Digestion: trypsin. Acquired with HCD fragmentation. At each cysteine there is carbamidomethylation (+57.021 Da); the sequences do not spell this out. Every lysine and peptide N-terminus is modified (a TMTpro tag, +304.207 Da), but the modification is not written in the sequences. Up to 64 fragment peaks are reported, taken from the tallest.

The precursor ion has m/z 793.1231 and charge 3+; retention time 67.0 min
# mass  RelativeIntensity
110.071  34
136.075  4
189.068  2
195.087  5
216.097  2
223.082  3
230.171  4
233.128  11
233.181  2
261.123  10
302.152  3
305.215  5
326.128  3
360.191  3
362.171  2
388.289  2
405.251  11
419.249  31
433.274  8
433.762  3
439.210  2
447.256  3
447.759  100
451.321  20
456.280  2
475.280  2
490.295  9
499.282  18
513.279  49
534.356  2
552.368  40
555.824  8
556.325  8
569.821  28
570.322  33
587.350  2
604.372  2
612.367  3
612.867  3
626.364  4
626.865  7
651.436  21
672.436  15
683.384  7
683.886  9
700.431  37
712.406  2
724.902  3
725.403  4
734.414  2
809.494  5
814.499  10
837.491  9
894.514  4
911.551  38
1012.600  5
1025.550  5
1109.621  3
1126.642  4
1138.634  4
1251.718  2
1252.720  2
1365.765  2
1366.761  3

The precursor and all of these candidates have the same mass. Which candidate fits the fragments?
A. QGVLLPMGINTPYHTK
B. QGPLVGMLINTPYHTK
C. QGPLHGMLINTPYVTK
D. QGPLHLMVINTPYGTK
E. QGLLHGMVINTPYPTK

It's C: QGPLHGMLINTPYVTK. A count of matched b and y ions gives 5 for A, 7 for B, 24 for C, 8 for D and 5 for E.

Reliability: 99%
Identified fragments: y1 +K 451.32; y2 +T 552.37; y3 +V 651.44; y4 +Y 814.50; y5 +P 911.55; y5++ 456.28; y6 +T 1012.60; y7 +N 1126.64; b1 +Q 433.27; b2 +G 490.30; b3 +P 587.35; b4 +L 700.43; b5 +H 837.49; b5++ 419.25; b6 +G 894.51; b6++ 447.76; b7 +M 1025.55; b7++ 513.28; b8 +L 1138.63; b8++ 569.82; b9 +I 1251.72; b9++ 626.36; b10 +N 1365.77; b10++ 683.38; y2-H2O 534.36; y7-NH3 1109.62; b3-NH3 570.32; b11-H2O++ 724.90; b11-NH3++ 725.40; a4 672.44; a5 809.49; internal GM 189.07; internal HG 195.09; internal NT 216.10; internal PY-CO 233.13; internal PY 261.12; internal GML 302.15; internal HGM 326.13; internal PYV 360.19; internal TPY 362.17; internal LHGM 439.21; H immonium 110.07; Y immonium 136.08; intact tag 305.22; b10++ isotope 683.89; b9 isotope 1252.72; b10 isotope 1366.76